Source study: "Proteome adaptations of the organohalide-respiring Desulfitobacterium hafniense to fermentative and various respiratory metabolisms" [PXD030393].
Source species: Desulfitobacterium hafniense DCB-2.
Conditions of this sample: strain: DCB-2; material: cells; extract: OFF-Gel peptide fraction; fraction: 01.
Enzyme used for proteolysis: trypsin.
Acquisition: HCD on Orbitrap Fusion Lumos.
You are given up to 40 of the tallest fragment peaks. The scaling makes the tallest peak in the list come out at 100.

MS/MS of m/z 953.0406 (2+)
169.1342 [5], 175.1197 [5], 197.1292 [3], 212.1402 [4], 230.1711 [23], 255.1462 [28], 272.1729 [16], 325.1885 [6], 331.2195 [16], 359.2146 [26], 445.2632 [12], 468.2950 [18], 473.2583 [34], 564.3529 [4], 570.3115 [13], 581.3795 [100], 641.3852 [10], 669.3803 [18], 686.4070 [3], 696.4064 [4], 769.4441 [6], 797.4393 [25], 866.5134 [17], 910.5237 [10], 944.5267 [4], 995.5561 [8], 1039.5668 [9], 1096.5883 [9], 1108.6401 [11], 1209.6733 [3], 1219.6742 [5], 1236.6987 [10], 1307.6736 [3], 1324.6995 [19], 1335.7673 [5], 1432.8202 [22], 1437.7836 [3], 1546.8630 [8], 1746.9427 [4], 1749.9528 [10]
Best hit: [TMT6plex]-ENPVQLEGIDLPVPR
Match confidence: secure
Modifications: a TMT 6/10/11-plex tag on the N-terminus | Theoretical neutral mass: 1904.0570 Da | Mass error: +5.1 ppm | Matched intensity: 96% | Bond coverage: 13 of 14 | Species: Desulfitobacterium hafniense | Order not shown by the fragments: P12-V13
Ion assignments:
169.1342 → int(PV-CO)
175.1197 → y_1
197.1292 → int(PV)
230.1711 → whole tag
255.1462 → y_2-NH3
272.1729 → y_2
325.1885 → int(PVQ)
331.2195 → a_1
359.2146 → b_1
445.2632 → a_2
468.2950 → y_4
473.2583 → b_2
564.3529 → y_5-NH3
570.3115 → b_3
581.3795 → y_5
641.3852 → a_4
669.3803 → b_4
696.4064 → y_6
769.4441 → a_5
797.4393 → b_5
866.5134 → y_8
910.5237 → b_6
944.5267 → precursor-NH3 2+
995.5561 → y_9
1039.5668 → b_7
1096.5883 → b_8
1108.6401 → y_10
1209.6733 → b_9
1219.6742 → y_11-NH3
1236.6987 → y_11
1307.6736 → b_10-NH3
1324.6995 → b_10
1335.7673 → y_12
1432.8202 → y_13
1437.7836 → b_11
1546.8630 → y_14